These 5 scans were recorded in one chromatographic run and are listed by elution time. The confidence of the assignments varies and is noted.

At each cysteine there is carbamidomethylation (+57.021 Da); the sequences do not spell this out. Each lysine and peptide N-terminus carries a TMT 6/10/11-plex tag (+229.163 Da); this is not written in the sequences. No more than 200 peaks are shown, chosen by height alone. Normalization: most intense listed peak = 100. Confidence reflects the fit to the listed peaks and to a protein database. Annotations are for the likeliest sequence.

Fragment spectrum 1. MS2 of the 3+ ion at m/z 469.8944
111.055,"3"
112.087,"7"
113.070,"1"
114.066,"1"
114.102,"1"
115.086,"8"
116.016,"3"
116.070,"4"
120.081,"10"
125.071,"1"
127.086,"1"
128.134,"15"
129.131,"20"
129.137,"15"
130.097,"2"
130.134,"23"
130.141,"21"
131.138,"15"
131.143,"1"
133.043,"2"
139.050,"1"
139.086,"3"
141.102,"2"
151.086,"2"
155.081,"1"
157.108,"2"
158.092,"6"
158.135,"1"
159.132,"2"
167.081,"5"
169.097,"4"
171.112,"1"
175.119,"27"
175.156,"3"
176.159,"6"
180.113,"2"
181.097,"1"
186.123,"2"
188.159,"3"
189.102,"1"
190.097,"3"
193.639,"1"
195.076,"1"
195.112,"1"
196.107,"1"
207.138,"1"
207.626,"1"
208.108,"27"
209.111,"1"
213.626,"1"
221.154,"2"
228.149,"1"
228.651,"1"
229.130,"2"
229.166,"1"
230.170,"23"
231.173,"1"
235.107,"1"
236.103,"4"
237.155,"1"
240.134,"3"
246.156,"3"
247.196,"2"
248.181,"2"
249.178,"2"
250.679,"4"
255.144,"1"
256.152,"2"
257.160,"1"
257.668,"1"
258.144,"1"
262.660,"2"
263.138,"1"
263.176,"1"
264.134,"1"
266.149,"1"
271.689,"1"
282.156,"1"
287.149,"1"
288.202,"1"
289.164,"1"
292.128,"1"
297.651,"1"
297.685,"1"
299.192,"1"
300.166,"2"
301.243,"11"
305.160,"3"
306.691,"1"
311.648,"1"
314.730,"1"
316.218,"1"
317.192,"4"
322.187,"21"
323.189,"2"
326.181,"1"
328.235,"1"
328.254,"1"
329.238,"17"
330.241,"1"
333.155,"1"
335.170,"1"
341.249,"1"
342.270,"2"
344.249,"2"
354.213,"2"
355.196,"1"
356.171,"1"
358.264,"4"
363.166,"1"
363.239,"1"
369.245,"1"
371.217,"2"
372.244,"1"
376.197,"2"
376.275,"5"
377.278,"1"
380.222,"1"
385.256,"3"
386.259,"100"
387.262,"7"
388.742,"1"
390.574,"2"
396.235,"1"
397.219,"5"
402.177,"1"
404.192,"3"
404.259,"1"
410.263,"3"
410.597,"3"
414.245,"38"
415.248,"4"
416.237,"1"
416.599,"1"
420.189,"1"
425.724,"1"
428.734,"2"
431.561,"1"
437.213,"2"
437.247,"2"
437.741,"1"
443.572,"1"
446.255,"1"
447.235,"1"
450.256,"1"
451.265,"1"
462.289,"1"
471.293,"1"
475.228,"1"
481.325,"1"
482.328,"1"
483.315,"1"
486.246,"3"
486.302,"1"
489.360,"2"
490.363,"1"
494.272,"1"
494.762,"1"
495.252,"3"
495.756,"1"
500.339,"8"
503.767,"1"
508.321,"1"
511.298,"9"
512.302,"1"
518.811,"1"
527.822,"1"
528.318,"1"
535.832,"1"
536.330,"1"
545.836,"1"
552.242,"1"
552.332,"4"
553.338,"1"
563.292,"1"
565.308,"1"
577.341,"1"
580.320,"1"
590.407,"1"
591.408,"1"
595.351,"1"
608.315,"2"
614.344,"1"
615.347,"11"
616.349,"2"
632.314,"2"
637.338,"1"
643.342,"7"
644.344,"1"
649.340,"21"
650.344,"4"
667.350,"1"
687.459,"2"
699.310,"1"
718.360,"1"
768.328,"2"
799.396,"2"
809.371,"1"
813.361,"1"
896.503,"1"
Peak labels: 112.087 imm(R-NH3), 127.086 int. GP-CO, 128.134 tag reporter, 129.131 tag reporter, 129.137 tag reporter, 130.134 tag reporter, 130.141 tag reporter, 131.138 tag reporter, 131.143 tag reporter, 133.043 imm(C(cam)), 141.102 int. PA-CO, 155.081 int. GP, 157.108 y1-H2O, 158.092 y1-NH3, 169.097 int. PA, 175.119 y1, 195.112 int. PP, 207.626 y4^2, 229.130 y2-NH3, 230.170 whole tag, 231.173 whole tag isotope, 240.134 int. PAA, 246.156 y2, 256.152 y5^2, 266.149 int. PPA, 300.166 y3-NH3, 301.243 a1, 317.192 y3, 329.238 b1, 330.241 b1 isotope, 358.264 a2, 386.259 b2, 387.262 b2 isotope, 396.235 y4-H2O, 397.219 y4-NH3, 414.245 y4, 415.248 y4 isotope, 483.315 b3, 494.272 y5-NH3, 511.298 y5, 512.302 y5 isotope, 580.320 y6-H3PO4, 615.347 a4, 616.349 a4 isotope, 643.342 b4, 644.344 b4 isotope, 667.350 y7-H3PO4, 799.396 b6-H3PO4
Interpretation: VGPCSS[Phospho]PPAAR
Match confidence: high, 90%
Also possible: VGPCS[Phospho]SPPAAR (very low, 10%)
Localization is not certain.
Bond coverage: 9 of 10
Protein: Disks large homolog 5 (DLG5, Q8TDM6)
Order not fixed by the main ion series: S5-S6

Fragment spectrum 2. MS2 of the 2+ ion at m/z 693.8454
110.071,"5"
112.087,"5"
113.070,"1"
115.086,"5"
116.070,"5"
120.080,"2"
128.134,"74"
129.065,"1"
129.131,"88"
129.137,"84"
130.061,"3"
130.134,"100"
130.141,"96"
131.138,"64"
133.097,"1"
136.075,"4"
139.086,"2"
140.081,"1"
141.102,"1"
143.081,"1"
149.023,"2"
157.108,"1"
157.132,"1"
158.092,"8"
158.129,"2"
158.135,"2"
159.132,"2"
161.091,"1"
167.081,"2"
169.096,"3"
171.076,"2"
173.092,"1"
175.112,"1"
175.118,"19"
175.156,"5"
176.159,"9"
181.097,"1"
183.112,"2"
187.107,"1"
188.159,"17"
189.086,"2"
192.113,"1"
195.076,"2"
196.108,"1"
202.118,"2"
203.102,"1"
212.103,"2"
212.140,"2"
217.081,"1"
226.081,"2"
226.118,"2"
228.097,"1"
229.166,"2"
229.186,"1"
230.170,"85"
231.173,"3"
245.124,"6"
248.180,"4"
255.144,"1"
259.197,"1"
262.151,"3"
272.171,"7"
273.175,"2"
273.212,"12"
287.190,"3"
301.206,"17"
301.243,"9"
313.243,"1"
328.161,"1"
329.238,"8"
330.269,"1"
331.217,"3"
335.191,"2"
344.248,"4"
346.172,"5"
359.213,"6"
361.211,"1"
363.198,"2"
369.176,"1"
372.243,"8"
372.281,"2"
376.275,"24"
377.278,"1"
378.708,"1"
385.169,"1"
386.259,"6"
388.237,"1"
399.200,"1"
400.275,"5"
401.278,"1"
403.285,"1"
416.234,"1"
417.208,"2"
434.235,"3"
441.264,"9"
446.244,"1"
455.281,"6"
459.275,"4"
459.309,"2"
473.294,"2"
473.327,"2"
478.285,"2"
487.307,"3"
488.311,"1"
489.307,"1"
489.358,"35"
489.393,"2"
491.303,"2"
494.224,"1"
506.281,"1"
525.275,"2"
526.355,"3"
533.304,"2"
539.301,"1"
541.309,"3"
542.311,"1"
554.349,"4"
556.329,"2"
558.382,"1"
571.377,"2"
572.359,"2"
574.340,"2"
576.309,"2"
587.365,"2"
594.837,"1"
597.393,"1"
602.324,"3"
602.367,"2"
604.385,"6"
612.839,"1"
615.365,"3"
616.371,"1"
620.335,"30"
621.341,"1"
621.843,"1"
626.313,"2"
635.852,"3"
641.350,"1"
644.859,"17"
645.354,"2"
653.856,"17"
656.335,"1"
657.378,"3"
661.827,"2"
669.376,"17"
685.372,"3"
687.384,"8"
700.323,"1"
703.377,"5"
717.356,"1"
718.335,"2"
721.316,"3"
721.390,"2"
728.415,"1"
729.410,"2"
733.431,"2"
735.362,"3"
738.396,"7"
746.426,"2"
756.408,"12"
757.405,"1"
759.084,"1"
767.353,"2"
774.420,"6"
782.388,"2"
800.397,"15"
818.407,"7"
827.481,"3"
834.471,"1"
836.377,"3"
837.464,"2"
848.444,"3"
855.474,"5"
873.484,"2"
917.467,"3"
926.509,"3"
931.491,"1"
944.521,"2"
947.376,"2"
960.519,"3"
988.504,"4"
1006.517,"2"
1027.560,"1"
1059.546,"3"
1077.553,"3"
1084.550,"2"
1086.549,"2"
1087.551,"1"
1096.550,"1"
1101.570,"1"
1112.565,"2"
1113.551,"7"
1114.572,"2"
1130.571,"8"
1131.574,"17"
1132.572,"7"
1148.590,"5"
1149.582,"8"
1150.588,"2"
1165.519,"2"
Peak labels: 112.087 imm(R-NH3), 128.134 tag reporter, 129.131 tag reporter, 129.137 tag reporter, 130.134 tag reporter, 130.141 tag reporter, 131.138 tag reporter, 157.108 y1-H2O, 158.092 y1-NH3, 175.118 y1, 230.170 whole tag, 231.173 whole tag isotope, 245.124 y2-NH3, 262.151 y2, 273.212 a1, 301.206 b1, 344.248 a2, 346.172 y3-NH3, 363.198 y3, 372.243 b2, 417.208 y4-NH3, 434.235 y4, 441.264 b3-H3PO4, 533.304 y5, 554.349 b4-H3PO4, 602.324 y6-H2O, 620.335 y6, 621.341 y6 isotope, 644.859 p-H3PO4^2, 669.376 b5-H3PO4, 717.356 y7-H2O, 718.335 y7-NH3, 735.362 y7, 756.408 b6-H3PO4, 757.405 b6-H3PO4 isotope, 767.353 b5, 836.377 b6-H2O, 848.444 y8, 855.474 b7-H3PO4, 917.467 y9-H3PO4, 926.509 b8-H3PO4, 988.504 y10-H3PO4, 1027.560 b9-H3PO4
Interpretation: AAS[Phospho]LDSVATSR
Match confidence: very high, 99%
Bond coverage: 10 of 10
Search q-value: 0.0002
Protein: Angiomotin-like protein 2 (AMOTL2, Q9Y2J4)
Order not fixed by the main ion series: none

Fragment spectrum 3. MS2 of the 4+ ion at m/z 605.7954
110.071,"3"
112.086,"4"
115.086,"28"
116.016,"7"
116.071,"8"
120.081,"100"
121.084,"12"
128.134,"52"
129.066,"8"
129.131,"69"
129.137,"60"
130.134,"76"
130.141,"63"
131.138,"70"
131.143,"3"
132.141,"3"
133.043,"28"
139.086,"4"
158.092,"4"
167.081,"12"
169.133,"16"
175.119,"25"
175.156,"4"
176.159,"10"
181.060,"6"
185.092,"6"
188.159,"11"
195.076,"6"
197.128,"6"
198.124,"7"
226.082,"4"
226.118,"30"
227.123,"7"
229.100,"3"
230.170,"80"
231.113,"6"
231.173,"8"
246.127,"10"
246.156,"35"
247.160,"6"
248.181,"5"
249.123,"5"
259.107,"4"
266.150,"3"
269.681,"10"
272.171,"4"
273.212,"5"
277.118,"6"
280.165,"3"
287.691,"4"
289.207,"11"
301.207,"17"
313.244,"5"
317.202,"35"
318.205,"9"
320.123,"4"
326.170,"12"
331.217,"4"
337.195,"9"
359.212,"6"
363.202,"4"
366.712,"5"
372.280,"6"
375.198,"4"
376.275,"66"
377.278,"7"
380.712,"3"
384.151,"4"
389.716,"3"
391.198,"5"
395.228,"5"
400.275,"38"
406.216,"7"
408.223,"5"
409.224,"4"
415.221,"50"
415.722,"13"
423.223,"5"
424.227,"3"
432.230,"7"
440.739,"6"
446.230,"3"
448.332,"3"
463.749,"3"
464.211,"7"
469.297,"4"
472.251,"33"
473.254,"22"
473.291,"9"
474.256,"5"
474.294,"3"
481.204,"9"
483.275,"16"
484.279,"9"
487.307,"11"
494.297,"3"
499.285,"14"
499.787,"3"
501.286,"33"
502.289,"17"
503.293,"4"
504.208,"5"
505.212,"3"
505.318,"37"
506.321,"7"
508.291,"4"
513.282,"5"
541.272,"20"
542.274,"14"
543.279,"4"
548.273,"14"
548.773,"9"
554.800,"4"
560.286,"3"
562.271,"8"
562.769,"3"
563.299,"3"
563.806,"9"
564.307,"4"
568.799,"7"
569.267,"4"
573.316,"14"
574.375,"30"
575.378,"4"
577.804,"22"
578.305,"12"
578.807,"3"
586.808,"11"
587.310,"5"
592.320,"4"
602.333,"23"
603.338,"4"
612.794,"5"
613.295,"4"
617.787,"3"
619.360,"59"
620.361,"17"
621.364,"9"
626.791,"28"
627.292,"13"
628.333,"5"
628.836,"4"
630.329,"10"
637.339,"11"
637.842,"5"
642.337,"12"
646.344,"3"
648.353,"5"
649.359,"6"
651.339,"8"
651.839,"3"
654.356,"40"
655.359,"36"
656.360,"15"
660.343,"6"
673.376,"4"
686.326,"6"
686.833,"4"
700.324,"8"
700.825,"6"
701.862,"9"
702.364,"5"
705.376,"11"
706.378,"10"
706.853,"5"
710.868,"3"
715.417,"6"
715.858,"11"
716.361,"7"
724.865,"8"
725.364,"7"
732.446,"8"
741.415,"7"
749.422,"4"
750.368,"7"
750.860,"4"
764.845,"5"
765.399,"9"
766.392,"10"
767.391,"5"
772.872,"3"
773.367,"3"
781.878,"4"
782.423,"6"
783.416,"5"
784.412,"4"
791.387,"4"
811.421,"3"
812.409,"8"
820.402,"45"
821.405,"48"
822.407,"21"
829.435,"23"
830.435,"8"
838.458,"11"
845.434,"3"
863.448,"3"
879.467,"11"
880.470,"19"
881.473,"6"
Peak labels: 112.086 imm(R-NH3), 120.081 imm(F), 121.084 imm(F) isotope, 128.134 tag reporter, 129.131 tag reporter, 129.137 tag reporter, 130.134 tag reporter, 130.141 tag reporter, 131.138 tag reporter, 131.143 tag reporter, 132.141 tag reporter isotope, 133.043 imm(C(cam)), 230.170 whole tag, 231.173 whole tag isotope, 326.170 int. PVE, 331.217 a1, 337.195 b4^2, 359.212 b1, 376.275 y1, 377.278 y1 isotope, 380.712 b5^2, 415.221 b6-H3PO4^2, 415.722 b6-H3PO4^2 isotope, 463.749 b7-H3PO4^2, 464.211 b6^2, 487.307 y2-H2O, 505.318 y2, 506.321 y2 isotope, 513.282 b8-H3PO4^2, 562.271 b8^2, 562.769 b8^2 isotope, 577.804 b9-H3PO4^2, 578.305 b9-H3PO4^2 isotope, 578.807 b9-H3PO4^2 2nd isotope, 602.333 y3-NH3, 603.338 y3-NH3 isotope, 617.787 b9-H2O^2, 619.360 y3, 620.361 y3 isotope, 621.364 y3 2nd isotope, 626.791 b9^2, 627.292 b9^2 isotope, 651.339 b10-H3PO4^2, 651.839 b10-H3PO4^2 isotope, 673.376 b4, 700.324 b10^2, 700.825 b10^2 isotope, 715.417 y4-NH3, 715.858 b11-H3PO4^2, 716.361 b11-H3PO4^2 isotope, 732.446 y4, 764.845 b11^2, 829.435 b6-H3PO4, 830.435 b6-H3PO4 isotope
Interpretation: EASRSS[Phospho]PVEFECINEK
Match confidence: moderate, 70%
Also possible: EASRS[Phospho]SPVEFECINEK (very low, 20%); EAS[Phospho]RSSPVEFECINEK (very low, 5%)
Localization is not certain.
Protein: Copine-3 (CPNE3, O75131)

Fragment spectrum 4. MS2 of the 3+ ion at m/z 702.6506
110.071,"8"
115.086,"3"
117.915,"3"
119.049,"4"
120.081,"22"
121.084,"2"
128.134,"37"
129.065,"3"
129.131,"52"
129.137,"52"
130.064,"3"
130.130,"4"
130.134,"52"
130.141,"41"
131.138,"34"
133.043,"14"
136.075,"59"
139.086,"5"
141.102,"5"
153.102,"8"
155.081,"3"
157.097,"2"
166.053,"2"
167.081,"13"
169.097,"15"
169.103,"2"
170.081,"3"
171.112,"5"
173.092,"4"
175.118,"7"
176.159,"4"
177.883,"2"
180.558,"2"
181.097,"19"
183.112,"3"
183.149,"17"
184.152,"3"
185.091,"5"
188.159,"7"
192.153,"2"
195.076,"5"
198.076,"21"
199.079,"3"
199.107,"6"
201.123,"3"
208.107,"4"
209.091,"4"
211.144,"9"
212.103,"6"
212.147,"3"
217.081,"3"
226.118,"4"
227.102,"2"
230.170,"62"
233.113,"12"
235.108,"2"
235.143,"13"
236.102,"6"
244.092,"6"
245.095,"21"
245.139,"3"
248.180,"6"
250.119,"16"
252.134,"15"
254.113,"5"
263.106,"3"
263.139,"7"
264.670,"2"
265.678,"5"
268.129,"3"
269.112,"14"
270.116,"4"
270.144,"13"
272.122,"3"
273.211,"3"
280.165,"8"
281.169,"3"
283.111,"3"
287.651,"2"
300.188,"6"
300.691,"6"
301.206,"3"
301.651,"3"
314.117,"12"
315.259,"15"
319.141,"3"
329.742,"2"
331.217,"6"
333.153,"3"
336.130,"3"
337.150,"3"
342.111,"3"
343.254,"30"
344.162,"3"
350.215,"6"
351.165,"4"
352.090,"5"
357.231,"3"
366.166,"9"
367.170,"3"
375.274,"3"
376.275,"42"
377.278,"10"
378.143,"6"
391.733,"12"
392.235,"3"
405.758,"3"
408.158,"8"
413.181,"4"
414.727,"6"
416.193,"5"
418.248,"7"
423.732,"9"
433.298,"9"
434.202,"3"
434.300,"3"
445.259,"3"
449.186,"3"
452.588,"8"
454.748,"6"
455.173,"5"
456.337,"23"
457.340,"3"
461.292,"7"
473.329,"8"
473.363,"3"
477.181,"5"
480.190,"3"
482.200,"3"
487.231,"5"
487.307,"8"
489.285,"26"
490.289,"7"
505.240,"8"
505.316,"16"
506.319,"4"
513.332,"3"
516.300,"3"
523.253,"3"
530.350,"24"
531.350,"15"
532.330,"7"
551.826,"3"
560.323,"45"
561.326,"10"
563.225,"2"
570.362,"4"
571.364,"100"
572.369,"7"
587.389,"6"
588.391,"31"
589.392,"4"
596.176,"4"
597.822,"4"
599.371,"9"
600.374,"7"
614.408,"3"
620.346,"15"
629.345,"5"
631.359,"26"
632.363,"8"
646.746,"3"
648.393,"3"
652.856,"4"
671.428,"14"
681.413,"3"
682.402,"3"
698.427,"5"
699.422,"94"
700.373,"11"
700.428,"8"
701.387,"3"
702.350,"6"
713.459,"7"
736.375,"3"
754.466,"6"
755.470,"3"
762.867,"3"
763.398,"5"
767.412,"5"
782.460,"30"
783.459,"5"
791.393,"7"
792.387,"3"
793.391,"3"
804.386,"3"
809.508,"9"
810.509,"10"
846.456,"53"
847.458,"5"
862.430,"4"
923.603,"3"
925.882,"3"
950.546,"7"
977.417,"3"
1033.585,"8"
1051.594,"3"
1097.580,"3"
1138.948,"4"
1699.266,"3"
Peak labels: 128.134 tag reporter, 129.131 tag reporter, 129.137 tag reporter, 130.130 tag reporter, 130.134 tag reporter, 130.141 tag reporter, 131.138 tag reporter, 136.075 imm(Y), 230.170 whole tag, 233.113 y2, 254.113 int. PSS-H2O, 272.122 int. PSS, 315.259 a1, 343.254 b1, 408.158 int. PM[Oxidation]Y, 456.337 b2, 457.340 b2 isotope, 571.364 b3, 572.369 b3 isotope, 671.428 a4, 681.413 b4-H2O, 682.402 b4-NH3, 699.422 b4, 700.428 b4 isotope, 782.460 b5-CH4SO, 783.459 b5-CH4SO isotope, 846.456 b5, 847.458 b5 isotope, 950.546 b7-CH4SO, 1097.580 b8-H3PO4
Interpretation: ILDQM[Oxidation]PAT[Phospho]PSSPM[Oxidation]YVD
Match confidence: moderate, 75%
Also possible: ILDQM[Oxidation]PATPSS[Phospho]PM[Oxidation]YVD (very low, 10%); something else (very low, 15%)
Localization is not certain.
Protein: Dual specificity mitogen-activated protein kinase kinase 4 (MAP2K4, P45985)

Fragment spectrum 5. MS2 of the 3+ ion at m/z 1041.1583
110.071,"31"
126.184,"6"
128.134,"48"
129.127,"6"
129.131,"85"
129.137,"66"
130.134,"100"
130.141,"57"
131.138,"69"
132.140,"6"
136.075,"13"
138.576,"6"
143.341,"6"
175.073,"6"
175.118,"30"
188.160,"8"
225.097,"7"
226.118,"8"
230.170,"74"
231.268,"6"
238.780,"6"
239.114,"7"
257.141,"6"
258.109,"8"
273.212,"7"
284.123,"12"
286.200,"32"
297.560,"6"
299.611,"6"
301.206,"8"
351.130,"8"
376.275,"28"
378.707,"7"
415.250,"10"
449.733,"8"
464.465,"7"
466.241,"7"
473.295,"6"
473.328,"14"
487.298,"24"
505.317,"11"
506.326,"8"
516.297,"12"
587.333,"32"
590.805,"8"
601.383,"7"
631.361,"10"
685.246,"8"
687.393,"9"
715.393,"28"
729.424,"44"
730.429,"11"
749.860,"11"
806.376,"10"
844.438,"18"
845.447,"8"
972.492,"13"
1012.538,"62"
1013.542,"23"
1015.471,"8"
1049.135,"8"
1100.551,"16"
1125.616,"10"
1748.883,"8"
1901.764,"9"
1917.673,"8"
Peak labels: 110.071 imm(H), 128.134 tag reporter, 129.127 tag reporter, 129.131 tag reporter, 129.137 tag reporter, 130.134 tag reporter, 130.141 tag reporter, 131.138 tag reporter, 132.140 tag reporter isotope, 136.075 imm(Y), 175.118 y1, 230.170 whole tag, 258.109 int. QE, 273.212 a1, 284.123 int. PAD, 301.206 b1, 415.250 b2, 449.733 y8-NH3^2, 487.298 y4, 516.297 b3, 587.333 b4, 687.393 a5, 715.393 b5, 729.424 y6, 730.429 y6 isotope, 844.438 b6, 845.447 b6 isotope, 972.492 b7, 1012.538 y9, 1013.542 y9 isotope, 1100.551 b8, 1125.616 y10
Interpretation: ANTAQEQQYGS[Phospho]HEENLPADLEALQR
Match confidence: low, 55%
Also possible: ANTAQEQQY[Phospho]GSHEENLPADLEALQR (very low, 35%)
Localization is not certain.
Protein: Gap junction gamma-1 protein (GJC1, P36383)

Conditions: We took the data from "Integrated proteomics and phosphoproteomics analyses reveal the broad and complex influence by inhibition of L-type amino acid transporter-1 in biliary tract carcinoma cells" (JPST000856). The sample derives from Homo sapiens. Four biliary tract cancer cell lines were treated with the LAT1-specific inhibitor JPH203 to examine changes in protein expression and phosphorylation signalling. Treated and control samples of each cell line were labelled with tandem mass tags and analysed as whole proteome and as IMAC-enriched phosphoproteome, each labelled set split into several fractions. Recorded for this sample: strain: KKU-100; material: biliary tract cancer cells; extract: IMAC phosphopeptide enrichment. Proteins were cut into peptides with trypsin. The instrument in this experiment was Q Exactive.